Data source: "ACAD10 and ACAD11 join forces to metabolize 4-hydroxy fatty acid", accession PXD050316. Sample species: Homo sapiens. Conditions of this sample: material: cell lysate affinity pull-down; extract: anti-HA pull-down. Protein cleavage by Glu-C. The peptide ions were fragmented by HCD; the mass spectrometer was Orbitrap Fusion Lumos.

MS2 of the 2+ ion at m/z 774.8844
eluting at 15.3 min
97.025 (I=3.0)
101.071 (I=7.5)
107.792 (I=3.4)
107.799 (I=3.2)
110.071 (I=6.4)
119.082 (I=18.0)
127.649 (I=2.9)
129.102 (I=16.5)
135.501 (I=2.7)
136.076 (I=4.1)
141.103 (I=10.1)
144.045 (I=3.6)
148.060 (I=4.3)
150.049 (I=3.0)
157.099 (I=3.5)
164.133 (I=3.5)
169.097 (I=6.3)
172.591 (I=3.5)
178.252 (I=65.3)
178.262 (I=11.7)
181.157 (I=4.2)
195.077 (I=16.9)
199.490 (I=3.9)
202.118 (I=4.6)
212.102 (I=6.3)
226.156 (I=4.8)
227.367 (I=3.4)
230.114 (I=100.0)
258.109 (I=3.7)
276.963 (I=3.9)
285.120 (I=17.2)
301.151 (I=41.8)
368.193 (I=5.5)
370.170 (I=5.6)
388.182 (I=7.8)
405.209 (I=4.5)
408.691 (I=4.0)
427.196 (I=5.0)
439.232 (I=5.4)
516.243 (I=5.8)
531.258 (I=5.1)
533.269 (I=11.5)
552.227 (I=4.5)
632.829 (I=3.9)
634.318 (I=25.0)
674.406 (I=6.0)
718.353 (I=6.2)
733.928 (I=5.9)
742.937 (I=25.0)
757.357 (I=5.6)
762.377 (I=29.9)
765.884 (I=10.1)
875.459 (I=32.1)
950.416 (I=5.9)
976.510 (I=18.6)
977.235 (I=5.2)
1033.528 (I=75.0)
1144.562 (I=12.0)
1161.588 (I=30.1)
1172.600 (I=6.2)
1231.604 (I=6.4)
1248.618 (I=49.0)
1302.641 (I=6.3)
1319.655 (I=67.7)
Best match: TQASQGTLQTRTQE
How sure: 99%
Modified residues: none; Elemental formula: C61H105N21O26; Precursor mass error: +0.2 ppm; Explained intensity: 64%; Bond coverage: 11 of 13; Organism: Homo sapiens; Stretches of unproven order: T1-Q2, T12-Q13
Interpreted peaks: b2 = 230.11 | y9 = 1033.53 | y12 = 1319.66 | y11 = 1248.62 | b3 = 301.15 | y7 = 875.46 | y10 = 1161.59 | y6 = 762.38 | y5 = 634.32 | y8 = 976.51 | y10-NH3 = 1144.56 | y4 = 533.27 | p-H2O^2+ = 765.88 | b4 = 388.18 | immonium Q = 101.07 | y11-NH3 = 1231.60 | b2-H2O = 212.10 | y12-NH3 = 1302.64 | b11 = 1172.60 | b5 = 516.24 | b4-H2O = 370.17 | a2 = 202.12 | y1 = 148.06 | y2-H2O = 258.11